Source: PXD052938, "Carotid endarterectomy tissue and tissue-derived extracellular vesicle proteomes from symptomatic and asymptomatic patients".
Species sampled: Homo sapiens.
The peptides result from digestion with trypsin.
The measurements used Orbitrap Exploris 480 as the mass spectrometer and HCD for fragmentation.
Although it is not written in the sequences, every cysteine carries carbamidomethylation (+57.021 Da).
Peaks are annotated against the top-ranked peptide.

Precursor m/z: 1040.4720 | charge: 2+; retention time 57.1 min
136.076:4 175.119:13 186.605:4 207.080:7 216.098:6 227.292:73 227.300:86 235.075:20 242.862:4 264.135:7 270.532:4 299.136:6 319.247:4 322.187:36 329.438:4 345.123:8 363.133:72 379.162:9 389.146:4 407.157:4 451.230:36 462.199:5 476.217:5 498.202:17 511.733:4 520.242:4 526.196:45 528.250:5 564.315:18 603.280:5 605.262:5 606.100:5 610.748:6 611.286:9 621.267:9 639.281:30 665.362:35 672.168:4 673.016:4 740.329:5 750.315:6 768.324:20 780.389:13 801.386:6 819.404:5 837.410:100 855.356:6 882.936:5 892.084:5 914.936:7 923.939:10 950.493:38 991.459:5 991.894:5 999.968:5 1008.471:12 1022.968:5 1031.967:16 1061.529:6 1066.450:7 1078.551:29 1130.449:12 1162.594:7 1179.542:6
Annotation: imm. Y = 136.08; y1 = 175.12; a2 = 207.08; internal-SQ = 216.10; b2 = 235.08; b3-CH4SO = 299.14; y2 = 322.19; b3-H2O = 345.12; b3 = 363.13; internal-SQY = 379.16; y3 = 451.23; b4-CH4SO = 462.20; internal-SM(+15.99)QI = 476.22; a4 = 498.20; b4 = 526.20; y4 = 564.32; a5 = 611.29; b5-H2O = 621.27; b5 = 639.28; y5 = 665.36; a6 = 740.33; b6-H2O = 750.32; b6 = 768.32; y6 = 780.39; y7-H2O = 819.40; y7 = 837.41; b7 = 855.36; y8 = 950.49; precursor-CH4SO(2+) = 1008.47; precursor-NH3(2+) = 1031.97; y9-NH3 = 1061.53; b9-CH4SO = 1066.45; y9 = 1078.55; b9 = 1130.45; b10-CH4SO = 1179.54
Candidate: M(+15.99)SQYLESM(+15.99)QIGDTIEFR, firm, 99%
Modifications: oxidation on M1 and oxidation on M8 | Elemental formula: C88H138N22O32S2 | Precursor error: +0.3 ppm | Share of listed intensity explained: 69% | Bond coverage: 15 of 16 | Observed mass: 2078.929 Da